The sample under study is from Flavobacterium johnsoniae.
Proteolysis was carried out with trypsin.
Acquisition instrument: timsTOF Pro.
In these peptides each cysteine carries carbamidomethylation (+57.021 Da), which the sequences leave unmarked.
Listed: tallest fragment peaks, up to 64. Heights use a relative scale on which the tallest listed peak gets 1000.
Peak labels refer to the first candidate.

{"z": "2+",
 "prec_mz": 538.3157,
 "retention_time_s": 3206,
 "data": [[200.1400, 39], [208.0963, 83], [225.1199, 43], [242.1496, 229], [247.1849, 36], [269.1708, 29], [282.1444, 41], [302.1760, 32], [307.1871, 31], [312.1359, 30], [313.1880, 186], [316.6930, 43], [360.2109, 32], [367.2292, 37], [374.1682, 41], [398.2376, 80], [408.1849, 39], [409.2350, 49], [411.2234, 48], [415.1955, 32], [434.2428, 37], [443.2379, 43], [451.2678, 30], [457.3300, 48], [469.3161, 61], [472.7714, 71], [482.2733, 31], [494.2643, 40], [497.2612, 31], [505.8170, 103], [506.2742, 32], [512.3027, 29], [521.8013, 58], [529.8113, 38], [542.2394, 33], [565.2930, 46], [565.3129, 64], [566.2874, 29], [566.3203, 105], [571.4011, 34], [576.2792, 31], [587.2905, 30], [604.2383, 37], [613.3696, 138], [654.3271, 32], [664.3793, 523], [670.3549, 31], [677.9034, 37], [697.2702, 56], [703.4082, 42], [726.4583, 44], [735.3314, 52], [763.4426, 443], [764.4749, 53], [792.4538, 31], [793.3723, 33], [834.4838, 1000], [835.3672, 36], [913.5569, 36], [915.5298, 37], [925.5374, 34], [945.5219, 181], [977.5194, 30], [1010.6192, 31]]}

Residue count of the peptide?
It contains 9 residues.

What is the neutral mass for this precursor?
The neutral mass is 1074.617 Da, from (m/z − 1.00728) × 2.

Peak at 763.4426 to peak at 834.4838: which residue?
The match is alanine (A): gap 71.0412, residue mass 71.0371.

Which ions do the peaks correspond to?
y7 at 834.4838, y5 at 664.3793, y6 at 763.4426, b2 at 242.1496, b3 at 313.1880, y8-NH3 at 945.5219, int(QAVV) at 398.2376, y4 at 565.3129, y7-NH3++ at 409.2350, y3-NH3 at 434.2428, y3 at 451.2678

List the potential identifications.
1) LQAVVNLYR	0.99

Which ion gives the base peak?
At m/z 834.4838 the ion is y7, which denotes the last 7 residues (AVVNLYR), charge 1+.